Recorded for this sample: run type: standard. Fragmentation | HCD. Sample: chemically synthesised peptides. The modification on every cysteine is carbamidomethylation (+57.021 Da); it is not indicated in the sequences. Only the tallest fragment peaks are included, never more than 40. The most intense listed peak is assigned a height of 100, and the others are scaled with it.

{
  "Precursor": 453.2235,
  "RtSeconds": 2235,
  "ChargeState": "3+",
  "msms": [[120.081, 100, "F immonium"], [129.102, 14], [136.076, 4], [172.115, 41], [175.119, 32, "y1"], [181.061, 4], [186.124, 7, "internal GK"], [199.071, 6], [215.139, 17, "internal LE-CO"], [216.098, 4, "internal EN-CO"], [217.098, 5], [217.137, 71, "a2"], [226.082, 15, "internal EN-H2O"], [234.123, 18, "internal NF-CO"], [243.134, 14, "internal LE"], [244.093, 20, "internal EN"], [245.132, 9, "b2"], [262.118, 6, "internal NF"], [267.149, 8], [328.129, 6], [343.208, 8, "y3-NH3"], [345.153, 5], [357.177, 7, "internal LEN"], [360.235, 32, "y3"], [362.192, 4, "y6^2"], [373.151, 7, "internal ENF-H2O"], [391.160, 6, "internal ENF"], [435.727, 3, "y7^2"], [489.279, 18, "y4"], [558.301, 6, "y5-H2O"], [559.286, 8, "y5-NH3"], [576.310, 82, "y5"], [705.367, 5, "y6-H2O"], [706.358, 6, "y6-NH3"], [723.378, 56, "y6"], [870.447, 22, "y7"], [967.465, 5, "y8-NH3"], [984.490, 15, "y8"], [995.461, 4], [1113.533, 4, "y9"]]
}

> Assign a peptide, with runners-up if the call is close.
MLENFFSEGKR (99%)